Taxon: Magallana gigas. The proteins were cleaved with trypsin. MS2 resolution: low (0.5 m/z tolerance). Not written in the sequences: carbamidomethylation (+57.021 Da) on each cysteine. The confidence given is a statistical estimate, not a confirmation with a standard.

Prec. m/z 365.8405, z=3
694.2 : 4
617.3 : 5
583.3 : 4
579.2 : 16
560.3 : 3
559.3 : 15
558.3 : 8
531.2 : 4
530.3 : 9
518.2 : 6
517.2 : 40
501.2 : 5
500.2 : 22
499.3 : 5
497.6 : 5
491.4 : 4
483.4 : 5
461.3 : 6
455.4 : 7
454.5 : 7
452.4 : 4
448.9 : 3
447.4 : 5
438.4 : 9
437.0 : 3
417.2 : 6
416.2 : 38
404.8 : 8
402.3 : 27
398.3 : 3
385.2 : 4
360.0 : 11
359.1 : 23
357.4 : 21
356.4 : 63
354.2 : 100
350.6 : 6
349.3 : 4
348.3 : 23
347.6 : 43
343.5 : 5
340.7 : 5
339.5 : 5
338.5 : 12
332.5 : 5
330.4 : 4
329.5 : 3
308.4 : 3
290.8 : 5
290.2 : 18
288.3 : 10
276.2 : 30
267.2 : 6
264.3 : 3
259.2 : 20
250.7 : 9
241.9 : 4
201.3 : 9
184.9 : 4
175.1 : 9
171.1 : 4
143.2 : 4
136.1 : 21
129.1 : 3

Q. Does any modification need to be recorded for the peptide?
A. Negative.

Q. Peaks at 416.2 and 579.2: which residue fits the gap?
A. The spacing comes out at 163.0. That corresponds to tyrosine (Y), residue mass 163.1.

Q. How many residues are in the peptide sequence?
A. The peptide has 9 residues.

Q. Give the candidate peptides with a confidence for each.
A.
1) KDDGYDNIR (confidence 0.99)

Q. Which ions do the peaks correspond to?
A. 136.1 (imm Y); 175.1 (y1); 259.2 (y4++); 288.3 (y2); 290.2 (b5++); 347.6 (b6++); 359.1 (b3); 385.2 (y3-NH3); 402.3 (y3); 416.2 (b4); 417.2 (b4 isotope); 461.3 (b8++); 500.2 (y4-NH3); 501.2 (y4-NH3 isotope); 517.2 (y4); 518.2 (y4 isotope); 579.2 (b5); 694.2 (b6)